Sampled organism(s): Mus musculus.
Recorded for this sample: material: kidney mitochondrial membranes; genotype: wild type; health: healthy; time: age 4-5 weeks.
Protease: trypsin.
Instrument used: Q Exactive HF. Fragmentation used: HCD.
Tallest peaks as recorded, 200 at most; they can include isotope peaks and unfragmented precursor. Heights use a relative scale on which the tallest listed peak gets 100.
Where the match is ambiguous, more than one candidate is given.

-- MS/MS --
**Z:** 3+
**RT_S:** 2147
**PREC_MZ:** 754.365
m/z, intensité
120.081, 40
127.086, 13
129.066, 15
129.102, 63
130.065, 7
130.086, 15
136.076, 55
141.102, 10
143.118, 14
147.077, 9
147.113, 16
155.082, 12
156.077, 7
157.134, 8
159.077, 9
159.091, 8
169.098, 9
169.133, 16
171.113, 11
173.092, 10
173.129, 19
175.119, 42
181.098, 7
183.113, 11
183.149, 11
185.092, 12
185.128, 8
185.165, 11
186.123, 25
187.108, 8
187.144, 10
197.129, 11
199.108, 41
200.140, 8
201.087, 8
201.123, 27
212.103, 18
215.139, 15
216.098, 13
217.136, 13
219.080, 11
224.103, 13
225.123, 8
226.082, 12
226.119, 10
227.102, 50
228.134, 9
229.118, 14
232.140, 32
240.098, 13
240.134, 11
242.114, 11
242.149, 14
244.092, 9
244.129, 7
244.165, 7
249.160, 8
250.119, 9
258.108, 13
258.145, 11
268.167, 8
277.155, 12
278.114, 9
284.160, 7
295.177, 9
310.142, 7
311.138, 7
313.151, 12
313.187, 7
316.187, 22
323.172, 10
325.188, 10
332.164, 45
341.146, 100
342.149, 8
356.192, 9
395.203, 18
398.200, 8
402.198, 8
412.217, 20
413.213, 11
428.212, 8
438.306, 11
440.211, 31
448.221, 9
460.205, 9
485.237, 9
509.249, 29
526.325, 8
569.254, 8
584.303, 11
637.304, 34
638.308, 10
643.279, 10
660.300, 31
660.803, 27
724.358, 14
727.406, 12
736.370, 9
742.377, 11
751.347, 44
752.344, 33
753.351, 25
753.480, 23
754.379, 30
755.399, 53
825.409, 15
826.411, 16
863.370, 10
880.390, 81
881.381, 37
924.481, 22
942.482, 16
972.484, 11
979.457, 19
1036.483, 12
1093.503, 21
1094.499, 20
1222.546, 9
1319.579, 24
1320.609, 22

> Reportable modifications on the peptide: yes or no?
None to report.

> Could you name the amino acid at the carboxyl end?
R, that is, arginine.

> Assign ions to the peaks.
- 127.086: a2
- 136.076: Imm-Y
- 155.082: b2
- 175.119: y1
- 224.103: b3-H2O
- 232.140: y2
- 242.114: b3
- 284.160: internal PSV
- 323.172: b4-H2O
- 341.146: internal PEN
- 342.149: internal PEN iso1
- 395.203: y3
- 402.198: internal VSSQ
- 428.212: b5
- 440.211: internal VPEN
- 509.249: y4
- 569.254: internal PENVE
- 637.304: y5
- 638.308: y5 iso1
- 660.300: y11 2+
- 660.803: y11 2+ iso1
- 724.358: b8-H2O
- 742.377: b8
- 751.347: y6
- 752.344: y6 iso1
- 753.351: y6 iso2
- 825.409: b9-H2O
- 826.411: b9-H2O iso1
- 863.370: y7-NH3
- 880.390: y7
- 924.481: b10-H2O
- 942.482: b10
- 979.457: y8
- 1093.503: y9
- 1094.499: y9 iso1
- 1222.546: y10

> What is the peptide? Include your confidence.
1. GPSVSSQVTVPENVENQNYGR, probability 99%

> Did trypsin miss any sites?
It has none.

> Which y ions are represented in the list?
y1, y2, y3, y4, y5, y6, y7, y8, y9, y10 and y11.

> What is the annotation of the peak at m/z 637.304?
m/z 637.304 is labelled y5, which refers to the last 5 residues (QNYGR), charge 1+.

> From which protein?
Low-density lipoprotein receptor-related protein 2 (Lrp2, A2ARV4), residues 4542 to 4562.